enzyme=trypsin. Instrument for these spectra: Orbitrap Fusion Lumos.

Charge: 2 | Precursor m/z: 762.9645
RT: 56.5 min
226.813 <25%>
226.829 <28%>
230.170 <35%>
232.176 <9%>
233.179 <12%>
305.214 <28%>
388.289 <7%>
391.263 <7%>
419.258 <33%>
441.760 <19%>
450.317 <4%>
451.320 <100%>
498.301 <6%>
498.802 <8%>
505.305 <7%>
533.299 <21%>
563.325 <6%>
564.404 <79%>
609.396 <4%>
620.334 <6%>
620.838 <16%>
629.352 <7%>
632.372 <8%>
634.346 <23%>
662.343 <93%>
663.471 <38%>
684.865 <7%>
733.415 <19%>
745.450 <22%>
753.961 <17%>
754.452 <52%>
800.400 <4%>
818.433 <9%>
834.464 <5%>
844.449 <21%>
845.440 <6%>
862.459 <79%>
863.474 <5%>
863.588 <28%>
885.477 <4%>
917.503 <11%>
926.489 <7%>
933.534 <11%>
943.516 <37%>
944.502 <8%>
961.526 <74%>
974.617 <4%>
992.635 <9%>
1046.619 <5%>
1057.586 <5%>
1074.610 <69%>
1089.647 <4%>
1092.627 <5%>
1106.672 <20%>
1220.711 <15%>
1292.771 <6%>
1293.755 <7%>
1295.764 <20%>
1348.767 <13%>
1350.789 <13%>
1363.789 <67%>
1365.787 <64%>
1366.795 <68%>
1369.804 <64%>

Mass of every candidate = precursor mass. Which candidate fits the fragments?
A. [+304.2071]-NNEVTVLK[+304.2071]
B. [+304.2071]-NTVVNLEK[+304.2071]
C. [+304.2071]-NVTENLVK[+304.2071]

(A)
Count the b and y ions that match: 12 for A, 4 for B and 6 for C.

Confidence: 99%
Ion assignments:
* 305.214 = tag ion
* 391.263 = a1
* 419.258 = b1
* 451.320 = y1
* 505.305 = a2
* 533.299 = b2
* 564.404 = y2
* 634.346 = a3
* 662.343 = b3
* 663.471 = y3
* 753.961 = p-18^2+
* 754.452 = p-17^2+
* 834.464 = a5
* 844.449 = b5-18
* 862.459 = b5
* 863.588 = y5
* 933.534 = a6
* 943.516 = b6-18
* 944.502 = b6-17
* 961.526 = b6
* 974.617 = y6-18
* 992.635 = y6
* 1046.619 = a7
* 1057.586 = b7-17
* 1074.610 = b7
* 1089.647 = y7-17
* 1106.672 = y7